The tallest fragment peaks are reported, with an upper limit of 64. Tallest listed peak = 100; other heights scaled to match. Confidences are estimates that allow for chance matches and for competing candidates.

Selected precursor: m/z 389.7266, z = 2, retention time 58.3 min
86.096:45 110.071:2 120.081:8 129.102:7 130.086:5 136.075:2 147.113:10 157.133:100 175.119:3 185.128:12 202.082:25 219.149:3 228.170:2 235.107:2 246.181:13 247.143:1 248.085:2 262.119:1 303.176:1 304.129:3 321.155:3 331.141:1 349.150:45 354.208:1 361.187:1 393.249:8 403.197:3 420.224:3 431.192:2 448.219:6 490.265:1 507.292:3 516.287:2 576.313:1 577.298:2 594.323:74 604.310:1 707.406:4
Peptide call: AISNFVK
Probability: 99%
Also possible: none found
Modified residues: none
Chemical formula: C36H59N9O10
Share of listed intensity explained: 93%
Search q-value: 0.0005
Fragment annotation: a2 = 157.133, y5 = 594.323, Imm-L/I = 86.096, int. SNF = 349.150, int. SN = 202.082, y2 = 246.181, b2 = 185.128, y1 = 147.113, y3 = 393.249, Imm-F = 120.081, y1-H2O = 129.102, int. SNFV = 448.219, y1-NH3 = 130.086, y6 = 707.406, y4 = 507.292, int. FV-CO = 219.149, y5-NH3 = 577.298, y2-H2O = 228.170, y5-H2O = 576.313, y6++ = 354.208, int. FV = 247.143, int. SNF-H2O = 331.141, int. NF = 262.119, y4-NH3 = 490.265, int. NFV = 361.187

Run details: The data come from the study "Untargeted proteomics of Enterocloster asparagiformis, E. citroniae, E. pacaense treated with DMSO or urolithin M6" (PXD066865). Conditions of this sample: material: cell lysate; treatment: vehicle (DMSO); time: 4 h. Protease used: trypsin. Measurements were performed with Orbitrap Fusion as the instrument.